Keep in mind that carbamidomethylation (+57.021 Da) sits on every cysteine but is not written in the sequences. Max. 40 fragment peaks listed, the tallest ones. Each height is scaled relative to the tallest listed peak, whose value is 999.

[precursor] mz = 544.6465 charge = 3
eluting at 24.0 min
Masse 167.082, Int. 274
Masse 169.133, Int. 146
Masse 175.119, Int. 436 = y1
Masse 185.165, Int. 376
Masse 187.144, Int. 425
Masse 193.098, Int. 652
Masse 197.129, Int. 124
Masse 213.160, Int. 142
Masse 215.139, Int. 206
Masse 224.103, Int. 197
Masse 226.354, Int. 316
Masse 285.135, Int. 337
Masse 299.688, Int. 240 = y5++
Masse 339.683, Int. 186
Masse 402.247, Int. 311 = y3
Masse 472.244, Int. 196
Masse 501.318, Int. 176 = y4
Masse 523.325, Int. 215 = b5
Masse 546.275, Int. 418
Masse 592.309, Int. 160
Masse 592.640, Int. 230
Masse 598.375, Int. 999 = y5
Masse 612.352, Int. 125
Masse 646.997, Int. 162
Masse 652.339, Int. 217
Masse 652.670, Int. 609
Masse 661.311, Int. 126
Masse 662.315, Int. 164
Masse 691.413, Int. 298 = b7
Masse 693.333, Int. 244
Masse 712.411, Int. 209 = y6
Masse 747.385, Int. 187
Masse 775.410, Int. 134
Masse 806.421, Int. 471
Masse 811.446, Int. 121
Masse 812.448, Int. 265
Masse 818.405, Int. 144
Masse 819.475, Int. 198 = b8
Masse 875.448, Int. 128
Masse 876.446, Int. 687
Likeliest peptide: KPPLSPAQTNPVVQR
Est. probability: 99%
Chemical formula: C72H122N22O21
Monoisotopic mass: 1630.9155 Da
Precursor error: +1.3 ppm
Backbone bonds with an ion: 8 of 14
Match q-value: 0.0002
Protein: MICAL-like protein 2 (MICALL2, Q8IY33)
Species: Homo sapiens
Residues the ladder does not order: K1-S5, P6-A7, V13-Q14

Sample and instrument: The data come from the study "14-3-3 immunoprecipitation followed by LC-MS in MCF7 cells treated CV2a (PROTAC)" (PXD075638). The material is from Homo sapiens. Sample conditions: strain: MCF7; material: cells; extract: pan-14-3-3 immunoprecipitation. Enzyme used for proteolysis: trypsin. Instrument = Orbitrap Exploris 480; fragmentation = HCD.